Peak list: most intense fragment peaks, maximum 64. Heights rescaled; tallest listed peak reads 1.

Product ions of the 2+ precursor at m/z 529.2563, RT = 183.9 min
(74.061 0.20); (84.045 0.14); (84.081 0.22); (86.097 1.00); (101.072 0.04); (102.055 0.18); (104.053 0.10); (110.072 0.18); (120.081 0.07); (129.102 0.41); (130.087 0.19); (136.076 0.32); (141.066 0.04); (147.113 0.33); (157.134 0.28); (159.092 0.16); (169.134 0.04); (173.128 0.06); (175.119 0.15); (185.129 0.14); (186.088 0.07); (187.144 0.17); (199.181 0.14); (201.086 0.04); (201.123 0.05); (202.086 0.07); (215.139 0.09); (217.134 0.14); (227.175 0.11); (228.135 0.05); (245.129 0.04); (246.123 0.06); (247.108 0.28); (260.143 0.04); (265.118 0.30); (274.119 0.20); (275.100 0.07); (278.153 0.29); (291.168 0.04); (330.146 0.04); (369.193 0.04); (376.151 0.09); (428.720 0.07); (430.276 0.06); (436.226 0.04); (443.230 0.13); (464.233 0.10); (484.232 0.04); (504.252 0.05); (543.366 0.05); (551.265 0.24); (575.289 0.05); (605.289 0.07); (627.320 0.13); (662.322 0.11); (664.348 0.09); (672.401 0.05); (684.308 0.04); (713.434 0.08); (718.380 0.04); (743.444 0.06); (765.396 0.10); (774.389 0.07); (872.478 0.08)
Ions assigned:
m/z 74.06: immonium T
m/z 84.05: immonium E-H2O
m/z 84.08: immonium K-NH3
m/z 86.10: immonium L/I
m/z 102.06: a1
m/z 104.05: immonium M
m/z 129.10: y1-H2O
m/z 130.09: y1-NH3
m/z 136.08: immonium Y
m/z 147.11: y1
m/z 159.09: immonium W
m/z 173.13: internal LS-CO
m/z 187.14: internal TL-CO
m/z 201.12: internal LS
m/z 215.14: internal TL
m/z 246.12: internal SW-CO
m/z 260.14: y2-H2O
m/z 265.12: a2
m/z 274.12: internal SW
m/z 275.10: b2-H2O
m/z 278.15: y2
m/z 376.15: b3-H2O
m/z 464.23: y3
m/z 551.27: y4
m/z 664.35: y5
m/z 765.40: y6
What it could be:
1. EYTLSWMK (prob. 0.99)
Modifications: none | Intensity explained: 62% | Bonds covered: 6 of 7 | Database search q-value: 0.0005 | Source protein: NAD-dependent protein deacetylase sirtuin-2 (SIRT2, A0ABI8A887) | Order taken from the database: E1-Y2
Probable second peptide in the scan: ALEAELAALR/2 at m/z 528.81, with y1 175.12, b2 185.13, y4 430.28, y6 672.40, y7 743.44, y8 872.48

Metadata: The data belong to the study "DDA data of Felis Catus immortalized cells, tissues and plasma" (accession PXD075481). Sample from Felis catus. The sample: material: brain tissue; health: healthy. The sample was digested using trypsin. Recorded with HCD fragmentation (instrument: Q Exactive HF).